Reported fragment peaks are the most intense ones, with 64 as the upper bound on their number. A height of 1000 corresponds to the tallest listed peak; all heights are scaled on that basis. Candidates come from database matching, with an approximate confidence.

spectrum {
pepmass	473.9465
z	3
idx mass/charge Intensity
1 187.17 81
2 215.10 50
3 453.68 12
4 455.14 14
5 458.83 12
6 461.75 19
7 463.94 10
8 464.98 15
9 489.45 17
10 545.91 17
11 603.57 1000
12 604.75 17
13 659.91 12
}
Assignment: TIDLFDSVILRK [probable, 90%]
Backbone bonds with an ion: 1 of 11 | Observed mass: 1418.818 Da
Fragment matches:
603.57 → y10 2+
187.17 → a2
215.10 → b2

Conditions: The study covers Bathymodiolus thermophilus and Bathymodiolus azoricus. Experimental condition: material: gill tissue. The digestion used trypsin. Expect fragment mass errors of up to 0.5 m/z.